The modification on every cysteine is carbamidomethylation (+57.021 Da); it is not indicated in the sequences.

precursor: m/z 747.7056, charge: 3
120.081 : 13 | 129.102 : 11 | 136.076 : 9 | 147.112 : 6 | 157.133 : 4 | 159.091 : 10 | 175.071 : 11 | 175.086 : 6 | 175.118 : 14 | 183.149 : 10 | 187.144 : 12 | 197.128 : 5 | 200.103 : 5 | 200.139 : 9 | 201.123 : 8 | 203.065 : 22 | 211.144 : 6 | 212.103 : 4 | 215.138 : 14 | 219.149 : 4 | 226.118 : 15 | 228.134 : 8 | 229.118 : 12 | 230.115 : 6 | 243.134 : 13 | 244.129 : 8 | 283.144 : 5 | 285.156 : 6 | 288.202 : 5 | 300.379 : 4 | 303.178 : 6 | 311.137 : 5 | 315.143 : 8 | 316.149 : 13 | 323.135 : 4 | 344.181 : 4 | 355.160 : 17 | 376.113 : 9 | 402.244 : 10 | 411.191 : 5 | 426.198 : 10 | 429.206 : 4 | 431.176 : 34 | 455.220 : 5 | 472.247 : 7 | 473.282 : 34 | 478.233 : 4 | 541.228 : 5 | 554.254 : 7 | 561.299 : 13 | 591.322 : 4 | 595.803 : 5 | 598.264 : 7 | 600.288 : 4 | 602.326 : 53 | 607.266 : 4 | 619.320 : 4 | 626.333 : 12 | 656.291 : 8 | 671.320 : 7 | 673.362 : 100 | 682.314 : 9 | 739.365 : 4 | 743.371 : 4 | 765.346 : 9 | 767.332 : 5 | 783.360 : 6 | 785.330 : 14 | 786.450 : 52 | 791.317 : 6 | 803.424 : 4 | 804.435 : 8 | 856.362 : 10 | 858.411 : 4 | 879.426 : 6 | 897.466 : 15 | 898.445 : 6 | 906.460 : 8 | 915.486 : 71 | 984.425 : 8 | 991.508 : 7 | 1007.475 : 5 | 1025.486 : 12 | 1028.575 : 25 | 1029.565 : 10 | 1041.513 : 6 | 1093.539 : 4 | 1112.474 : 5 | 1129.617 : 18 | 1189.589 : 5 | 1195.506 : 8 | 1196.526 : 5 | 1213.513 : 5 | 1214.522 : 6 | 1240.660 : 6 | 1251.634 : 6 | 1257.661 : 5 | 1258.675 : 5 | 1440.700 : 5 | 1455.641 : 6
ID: SDIDPQEAQQTLEIAEANLR
Confidence: 99%
Elemental formula: C93H153N27O37
Calculated monoisotopic mass: 2240.0921 Da
Precursor error: +1.3 ppm
Share of listed intensity explained: 67%
Backbone bonds with an ion: 17 of 19
Source protein: ATP synthase epsilon chain, chloroplastic (atpE, P09468)
Protein positions: 85-104
Protein's organism: Arabidopsis thaliana
Specificity: one end was not made by the enzyme
Residues whose order the peaks leave open: S1-D2, P5-Q6
Peaks accounted for: {"y1+": 175.118, "y2+": 288.202, "y3+": 402.244, "y4+": 473.282, "y5+": 602.326, "y6+": 673.362, "y7+": 786.450, "y8+": 915.486, "y9+": 1028.575, "y10+": 1129.617, "y11+": 1257.661, "b2+": 203.065, "b3+": 316.149, "b4+": 431.176, "b6+": 656.291, "b7+": 785.330, "b8+": 856.362, "b9+": 984.425, "b10+": 1112.474, "b11+": 1213.513, "b13+": 1455.641, "y8-H2O+": 897.466, "y11-NH3+": 1240.660, "b11-H2O+": 1195.506, "a2+": 175.071, "TL-CO internal": 187.144, "TL-H2O internal": 197.128, "AQ internal": 200.103, "NL-CO internal": 200.139, "DI-CO internal": 201.123, "QT-H2O internal": 212.103, "TL internal": 215.138, "PQ internal": 226.118, "NL internal": 228.134, "DI internal": 229.118, "QT internal": 230.115, "LE internal": 243.134, "TLE internal": 344.181, "PQE internal": 355.160, "PQEA internal": 426.198, "AQQT internal": 429.206, "PQEAQ internal": 554.254, "PQEAQQ internal": 682.314, "b11+ isotope": 1214.522, "y11+ isotope": 1258.675}

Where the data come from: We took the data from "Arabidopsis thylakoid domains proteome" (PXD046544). Sampled organism(s): Arabidopsis thaliana. Recorded for this sample: strain: Col-0; genotype: wild type; material: thylakoid stroma lamellae fraction. The protein sample was treated with trypsin for digestion. Acquisition details: instrument Q Exactive, fragmentation HCD.